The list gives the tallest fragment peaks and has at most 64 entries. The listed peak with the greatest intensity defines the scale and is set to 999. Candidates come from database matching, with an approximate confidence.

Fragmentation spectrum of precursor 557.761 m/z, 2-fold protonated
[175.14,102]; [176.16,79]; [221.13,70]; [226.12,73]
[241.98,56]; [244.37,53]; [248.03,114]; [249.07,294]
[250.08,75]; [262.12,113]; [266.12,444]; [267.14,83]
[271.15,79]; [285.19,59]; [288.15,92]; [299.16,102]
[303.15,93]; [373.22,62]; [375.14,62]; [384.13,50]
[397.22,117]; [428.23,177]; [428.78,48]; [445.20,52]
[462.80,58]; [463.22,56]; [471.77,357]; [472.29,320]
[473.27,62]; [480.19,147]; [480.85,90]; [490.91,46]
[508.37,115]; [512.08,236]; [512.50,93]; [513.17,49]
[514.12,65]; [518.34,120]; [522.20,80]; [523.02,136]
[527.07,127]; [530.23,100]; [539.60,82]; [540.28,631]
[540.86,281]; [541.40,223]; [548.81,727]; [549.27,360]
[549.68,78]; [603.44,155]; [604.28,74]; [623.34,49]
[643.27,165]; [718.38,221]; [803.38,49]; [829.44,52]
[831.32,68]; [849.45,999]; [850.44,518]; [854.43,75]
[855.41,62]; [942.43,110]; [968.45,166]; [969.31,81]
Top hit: ATSHDMPIDK [99%]
PTMs: none | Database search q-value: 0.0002 | Neutral mass: 1113.507 Da
Peak labels: 262.12 y2, 375.14 y3, 397.22 b4, 428.23 y7^2+, 471.77 y8^2+, 472.29 y4, 473.27 y4 iso1, 512.08 b5, 522.20 y9^2+, 548.81 prec-18^2+, 603.44 y5, 604.28 y5 iso1, 643.27 b6, 718.38 y6, 942.43 y8, 968.45 b9, 969.31 b9 iso1

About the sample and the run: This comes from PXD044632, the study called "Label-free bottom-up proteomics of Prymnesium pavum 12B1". This sample is of Prymnesium parvum origin. Lyophilized cells lysed in urea/SDS buffer, sonicated, reduced (DTT), alkylated (IAA), trypsin digested; nanoLC C18 (150 mm) 183-min gradient, Orbitrap Fusion positive mode, data-dependent HCD with ion-trap MS2. Experimental condition: strain: 12B1; material: lyophilized cell pellet; extract: tryptic peptides (urea/SDS lysate). For digestion, trypsin was used. Instrument: Orbitrap Fusion; fragmentation: CID. The fragment scans are low resolution (about ±0.5 m/z).